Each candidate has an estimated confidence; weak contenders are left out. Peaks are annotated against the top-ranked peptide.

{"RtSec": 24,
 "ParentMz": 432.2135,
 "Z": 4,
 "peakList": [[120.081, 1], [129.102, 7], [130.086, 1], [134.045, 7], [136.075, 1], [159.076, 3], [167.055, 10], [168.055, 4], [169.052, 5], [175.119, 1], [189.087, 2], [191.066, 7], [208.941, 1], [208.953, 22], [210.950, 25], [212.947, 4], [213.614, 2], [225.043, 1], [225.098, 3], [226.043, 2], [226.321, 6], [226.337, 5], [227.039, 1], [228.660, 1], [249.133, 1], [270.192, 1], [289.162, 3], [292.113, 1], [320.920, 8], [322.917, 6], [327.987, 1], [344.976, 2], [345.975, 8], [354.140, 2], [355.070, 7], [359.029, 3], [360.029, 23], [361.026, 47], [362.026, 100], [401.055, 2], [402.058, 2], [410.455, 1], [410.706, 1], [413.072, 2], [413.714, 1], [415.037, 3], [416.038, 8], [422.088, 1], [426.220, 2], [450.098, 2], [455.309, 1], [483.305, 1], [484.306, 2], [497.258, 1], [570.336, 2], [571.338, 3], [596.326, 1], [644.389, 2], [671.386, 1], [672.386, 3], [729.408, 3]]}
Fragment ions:
136.075 → immonium Y
175.119 → y1
213.614 → y4 2+
225.098 → b2
249.133 → y5 2+
289.162 → y3
354.140 → b3
410.455 → y15 4+
410.706 → y15 4+ 13C
426.220 → y4
497.258 → y5
596.326 → y6
Candidate sequences:
- SHEVKAEGYEVAHGGR, 0.90
Calculated mass: 1724.8230 Da; Bond coverage: 8 of 15; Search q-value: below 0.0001; Precursor neutral mass: 1724.825 Da; Order not shown by the fragments: V4-E10

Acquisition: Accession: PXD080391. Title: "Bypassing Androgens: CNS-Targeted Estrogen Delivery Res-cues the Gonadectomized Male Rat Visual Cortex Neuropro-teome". The sample under study is from Rattus norvegicus. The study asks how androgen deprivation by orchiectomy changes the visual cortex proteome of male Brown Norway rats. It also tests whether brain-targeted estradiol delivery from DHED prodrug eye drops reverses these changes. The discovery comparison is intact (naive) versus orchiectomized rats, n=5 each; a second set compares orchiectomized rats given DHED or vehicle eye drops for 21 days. Conditions of this sample: strain: Brown Norway; material: visual cortex. The digestion used trypsin. What were the spectra measured on? Orbitrap Exploris 480.